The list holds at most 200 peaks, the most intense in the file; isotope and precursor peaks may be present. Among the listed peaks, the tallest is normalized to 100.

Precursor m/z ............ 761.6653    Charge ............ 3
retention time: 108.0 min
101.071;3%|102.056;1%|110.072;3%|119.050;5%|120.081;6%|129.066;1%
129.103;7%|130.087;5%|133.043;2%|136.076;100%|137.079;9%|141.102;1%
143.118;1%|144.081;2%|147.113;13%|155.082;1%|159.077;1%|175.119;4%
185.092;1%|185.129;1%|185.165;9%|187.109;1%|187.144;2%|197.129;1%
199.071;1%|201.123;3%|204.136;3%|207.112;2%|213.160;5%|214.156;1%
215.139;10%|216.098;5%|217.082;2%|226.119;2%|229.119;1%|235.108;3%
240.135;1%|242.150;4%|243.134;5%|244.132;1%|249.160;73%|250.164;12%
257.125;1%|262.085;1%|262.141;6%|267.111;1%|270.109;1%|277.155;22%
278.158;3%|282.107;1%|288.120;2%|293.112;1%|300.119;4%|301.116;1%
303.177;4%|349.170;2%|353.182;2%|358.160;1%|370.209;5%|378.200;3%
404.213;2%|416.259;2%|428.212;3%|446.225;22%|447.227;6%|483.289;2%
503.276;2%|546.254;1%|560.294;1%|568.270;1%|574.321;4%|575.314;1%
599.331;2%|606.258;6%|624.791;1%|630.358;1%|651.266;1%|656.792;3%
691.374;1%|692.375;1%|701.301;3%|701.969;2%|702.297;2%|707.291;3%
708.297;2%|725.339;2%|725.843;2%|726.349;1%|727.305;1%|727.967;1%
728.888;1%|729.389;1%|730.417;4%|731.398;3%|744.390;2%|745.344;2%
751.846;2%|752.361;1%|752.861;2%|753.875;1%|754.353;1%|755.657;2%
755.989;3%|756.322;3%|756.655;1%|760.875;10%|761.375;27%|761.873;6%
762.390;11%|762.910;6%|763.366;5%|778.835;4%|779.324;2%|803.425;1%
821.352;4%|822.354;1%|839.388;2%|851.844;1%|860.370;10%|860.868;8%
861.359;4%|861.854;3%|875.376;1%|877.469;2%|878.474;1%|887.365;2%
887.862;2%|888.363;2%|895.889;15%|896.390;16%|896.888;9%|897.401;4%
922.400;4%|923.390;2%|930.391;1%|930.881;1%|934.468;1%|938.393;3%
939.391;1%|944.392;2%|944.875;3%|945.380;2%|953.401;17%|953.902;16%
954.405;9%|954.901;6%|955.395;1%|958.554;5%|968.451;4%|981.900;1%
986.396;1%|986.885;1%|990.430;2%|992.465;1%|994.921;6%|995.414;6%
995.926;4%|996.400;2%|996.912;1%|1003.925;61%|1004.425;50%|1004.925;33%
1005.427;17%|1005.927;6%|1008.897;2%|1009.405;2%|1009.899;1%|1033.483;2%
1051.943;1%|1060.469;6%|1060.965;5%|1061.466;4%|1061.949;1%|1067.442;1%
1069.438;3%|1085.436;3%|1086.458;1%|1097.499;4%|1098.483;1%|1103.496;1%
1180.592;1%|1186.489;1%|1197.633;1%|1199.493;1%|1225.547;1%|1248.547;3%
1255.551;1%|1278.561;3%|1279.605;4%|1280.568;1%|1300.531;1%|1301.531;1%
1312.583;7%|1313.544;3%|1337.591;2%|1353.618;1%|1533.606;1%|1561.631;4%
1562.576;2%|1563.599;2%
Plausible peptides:
#1 YLTN[Deamidated]AYSRDEFTNTC[Carbamidomethyl]PSDK - confident
Chemical formula: C97H143N25O37S
Calculated mass: 2281.9797 Da
Mass error: -2.5 ppm
Bond coverage: 14 of 18
Precursor neutral mass: 2281.974 Da
Order not shown by the fragments: S7-R8, D9-F11, N13-T14
Assignments: 136.076 [imm(Y)], 249.160 [a2+], 1003.925 [y17++], 1004.425 [y17++ M+1], 1004.925 [y17++ M+2], 446.225 [y4+], 277.155 [b2+], 953.401 [y16++], 1005.427 [y17++ M+3], 953.902 [y16++ M+1], 896.390 [y15++ M+1], 895.889 [y15++], 147.113 [y1+], 250.164 [a2+ M+1], 860.370 [y14++], 215.139 [internal LT], 896.888 [y15++ M+2], 137.079 [imm(Y) M+1], 954.405 [y16++ M+2], 860.868 [y14++ M+1], 129.103 [y1-H2O+], 995.414 [y17-H2O++ M+1], 262.141 [y2+], 606.258 [y5+], 120.081 [imm(F)], 447.227 [y4+ M+1], 1060.469 [y18++], 994.921 [y17-H2O++], 954.901 [y16++ M+3], 216.098 [internal TN], 1060.965 [y18++ M+1], 130.087 [y1-NH3+], 1061.466 [y18++ M+2], 821.352 [y7+], 300.119 [internal PSD], 778.835 [y13++], 922.400 [y8+], 278.158 [b2+ M+1], 428.212 [y4-H2O+], 756.322 [precursor-H2O+++ M+2], 1313.544 [y11+], 235.108 [internal AY], 378.200 [b3+], 755.989 [precursor-H2O+++ M+1], 217.082 [internal TN[Deamidated]], 349.170 [y3+], 755.657 [precursor-H2O+++], 133.043 [imm(C(cam))], 187.144 [internal LT-CO], 207.112 [internal AY-CO], 887.862 [y15-NH3++ M+1], 888.363 [y15-NH3++ M+2], 944.392 [y16-H2O++], 887.365 [y15-NH3++], 288.120 [internal TN[Deamidated]A], 262.085 [internal TC[Carbamidomethyl]], 1051.943 [y18-NH3++], 197.129 [internal LT-H2O], 244.132 [y2-H2O+], 199.071 [internal TN[Deamidated]-H2O], 756.655 [precursor-H2O+++ M+3], 822.354 [y7+ M+1], 270.109 [internal TN[Deamidated]A-H2O], 282.107 [internal PSD-H2O], 102.056 [imm(E)], 185.092 [internal PS], 546.254 [b5-H2O+]

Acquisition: Taxonomy: Homo sapiens. Sample conditions: material: cells; extract: HLA class I bound peptides (immunoprecipitation); fraction: SCX fraction 1. The peptide ions were fragmented by HCD.